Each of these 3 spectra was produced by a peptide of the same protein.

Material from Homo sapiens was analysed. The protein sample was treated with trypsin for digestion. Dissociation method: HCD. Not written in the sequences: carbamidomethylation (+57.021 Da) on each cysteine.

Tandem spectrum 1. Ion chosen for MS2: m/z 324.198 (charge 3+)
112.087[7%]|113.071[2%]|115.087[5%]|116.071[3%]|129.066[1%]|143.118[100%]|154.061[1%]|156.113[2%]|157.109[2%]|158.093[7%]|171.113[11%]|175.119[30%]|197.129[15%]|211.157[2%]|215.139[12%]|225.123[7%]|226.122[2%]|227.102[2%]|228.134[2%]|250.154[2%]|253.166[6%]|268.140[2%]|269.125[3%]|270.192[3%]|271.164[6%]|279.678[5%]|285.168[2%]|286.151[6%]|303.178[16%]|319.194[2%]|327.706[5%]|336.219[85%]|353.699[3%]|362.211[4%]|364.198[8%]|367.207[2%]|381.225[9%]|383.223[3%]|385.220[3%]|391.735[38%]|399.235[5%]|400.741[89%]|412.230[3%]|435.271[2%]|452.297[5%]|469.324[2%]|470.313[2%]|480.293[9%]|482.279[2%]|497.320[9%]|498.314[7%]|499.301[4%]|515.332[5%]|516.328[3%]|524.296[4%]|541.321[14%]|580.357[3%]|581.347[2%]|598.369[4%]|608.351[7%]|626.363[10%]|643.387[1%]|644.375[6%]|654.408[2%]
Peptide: GLELRVQR (high)
Explained peaks:
112.087[7%] <imm. R-NH3>|113.071[2%] <?>|115.087[5%] <?>|116.071[3%] <?>|129.066[1%] <?>|143.118[100%] <a2>|154.061[1%] <?>|156.113[2%] <?>|157.109[2%] <y1-H2O>|158.093[7%] <y1-NH3>|171.113[11%] <b2>|175.119[30%] <y1>|197.129[15%] <?>|211.157[2%] <?>|215.139[12%] <?>|225.123[7%] <?>|226.122[2%] <?>|227.102[2%] <?>|228.134[2%] <int. VQ>|250.154[2%] <?>|253.166[6%] <?>|268.140[2%] <?>|269.125[3%] <?>|270.192[3%] <int. LR>|271.164[6%] <y4-NH3 2+>|279.678[5%] <y4 2+>|285.168[2%] <y2-H2O>|286.151[6%] <y2-NH3>|303.178[16%] <y2>|319.194[2%] <?>|327.706[5%] <y5-NH3 2+>|336.219[85%] <y5 2+>|353.699[3%] <?>|362.211[4%] <?>|364.198[8%] <?>|367.207[2%] <?>|381.225[9%] <int. ELR-H2O>|383.223[3%] <?>|385.220[3%] <y3-NH3>|391.735[38%] <y6-H2O 2+>|399.235[5%] <int. ELR>|400.741[89%] <y6 2+>|412.230[3%] <?>|435.271[2%] <?>|452.297[5%] <?>|469.324[2%] <?>|470.313[2%] <?>|480.293[9%] <?>|482.279[2%] <?>|497.320[9%] <int. LRVQ>|498.314[7%] <?>|499.301[4%] <?>|515.332[5%] <?>|516.328[3%] <?>|524.296[4%] <?>|541.321[14%] <y4-NH3>|580.357[3%] <?>|581.347[2%] <?>|598.369[4%] <?>|608.351[7%] <?>|626.363[10%] <?>|643.387[1%] <?>|644.375[6%] <?>|654.408[2%] <y5-NH3>

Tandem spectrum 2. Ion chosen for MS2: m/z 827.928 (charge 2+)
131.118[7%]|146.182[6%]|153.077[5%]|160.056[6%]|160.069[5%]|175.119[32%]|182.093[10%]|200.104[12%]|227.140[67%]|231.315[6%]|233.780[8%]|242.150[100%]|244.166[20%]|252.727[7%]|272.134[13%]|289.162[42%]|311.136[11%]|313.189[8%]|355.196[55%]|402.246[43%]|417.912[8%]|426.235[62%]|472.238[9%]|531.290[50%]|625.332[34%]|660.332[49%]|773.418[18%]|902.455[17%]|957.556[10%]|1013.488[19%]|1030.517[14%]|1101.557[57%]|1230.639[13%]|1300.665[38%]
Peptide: [Acetyl]-ALQAQAQELEELNR (high)
Explained peaks:
131.118[7%] <?>|146.182[6%] <?>|153.077[5%] <?>|160.056[6%] <?>|160.069[5%] <?>|175.119[32%] <y1>|182.093[10%] <?>|200.104[12%] <int. QA>|227.140[67%] <b2>|231.315[6%] <?>|233.780[8%] <?>|242.150[100%] <int. LQ>|244.166[20%] <?>|252.727[7%] <?>|272.134[13%] <y2-NH3>|289.162[42%] <y2>|311.136[11%] <?>|313.189[8%] <int. LQA>|355.196[55%] <b3>|402.246[43%] <y3>|417.912[8%] <?>|426.235[62%] <b4>|472.238[9%] <?>|531.290[50%] <y4>|625.332[34%] <b6>|660.332[49%] <y5>|773.418[18%] <y6>|902.455[17%] <y7>|957.556[10%] <?>|1013.488[19%] <y8-NH3>|1030.517[14%] <y8>|1101.557[57%] <y9>|1230.639[13%] <?>|1300.665[38%] <?>

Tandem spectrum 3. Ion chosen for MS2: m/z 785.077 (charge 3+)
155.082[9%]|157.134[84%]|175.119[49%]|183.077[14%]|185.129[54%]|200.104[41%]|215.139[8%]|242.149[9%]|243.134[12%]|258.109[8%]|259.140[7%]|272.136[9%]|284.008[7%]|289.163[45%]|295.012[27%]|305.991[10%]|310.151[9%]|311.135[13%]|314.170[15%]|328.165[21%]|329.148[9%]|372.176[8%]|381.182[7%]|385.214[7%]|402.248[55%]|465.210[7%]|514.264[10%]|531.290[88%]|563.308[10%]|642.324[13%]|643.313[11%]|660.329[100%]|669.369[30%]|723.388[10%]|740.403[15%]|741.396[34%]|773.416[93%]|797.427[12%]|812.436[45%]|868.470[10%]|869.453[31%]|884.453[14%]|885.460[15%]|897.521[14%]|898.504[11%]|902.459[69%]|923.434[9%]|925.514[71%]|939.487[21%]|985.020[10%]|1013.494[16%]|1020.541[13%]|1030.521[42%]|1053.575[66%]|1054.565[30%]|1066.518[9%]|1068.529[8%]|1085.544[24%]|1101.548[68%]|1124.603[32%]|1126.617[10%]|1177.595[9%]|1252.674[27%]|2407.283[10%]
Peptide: ALEAAERALQAQAQELEELNR (high)
Explained peaks:
155.082[9%] <?>|157.134[84%] <a2>|175.119[49%] <y1>|183.077[14%] <?>|185.129[54%] <b2>|200.104[41%] <int. QA>|215.139[8%] <int. LE-CO>|242.149[9%] <int. LQ>|243.134[12%] <int. LE>|258.109[8%] <int. QE>|259.140[7%] <?>|272.136[9%] <y2-NH3>|284.008[7%] <?>|289.163[45%] <y2>|295.012[27%] <?>|305.991[10%] <?>|310.151[9%] <?>|311.135[13%] <int. AQE-H2O>|314.170[15%] <b3>|328.165[21%] <int. QAQ>|329.148[9%] <int. AQE>|372.176[8%] <int. ELE>|381.182[7%] <?>|385.214[7%] <b4>|402.248[55%] <y3>|465.210[7%] <?>|514.264[10%] <y4-NH3>|531.290[88%] <y4>|563.308[10%] <?>|642.324[13%] <y5-H2O>|643.313[11%] <y5-NH3>|660.329[100%] <y5>|669.369[30%] <?>|723.388[10%] <b7-H2O>|740.403[15%] <?>|741.396[34%] <b7>|773.416[93%] <y6>|797.427[12%] <?>|812.436[45%] <b8>|868.470[10%] <?>|869.453[31%] <?>|884.453[14%] <y7-H2O>|885.460[15%] <y7-H2O isotope>|897.521[14%] <a9>|898.504[11%] <?>|902.459[69%] <y7>|923.434[9%] <?>|925.514[71%] <b9>|939.487[21%] <?>|985.020[10%] <y17 2+>|1013.494[16%] <y8-NH3>|1020.541[13%] <y18 2+>|1030.521[42%] <y8>|1053.575[66%] <b10>|1054.565[30%] <?>|1066.518[9%] <?>|1068.529[8%] <?>|1085.544[24%] <?>|1101.548[68%] <y9>|1124.603[32%] <b11>|1126.617[10%] <?>|1177.595[9%] <?>|1252.674[27%] <b12>|2407.283[10%] <?>

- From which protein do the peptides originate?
  Ras association domain-containing protein 7 (RASSF7, Q02833).

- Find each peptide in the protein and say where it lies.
  GLELRVQR (157-164), ALEAAERALQAQAQELEELNR (265-285), ALQAQAQELEELNR (272-285).

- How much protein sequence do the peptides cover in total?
  The covered part amounts to 29 of 373 residues (8%).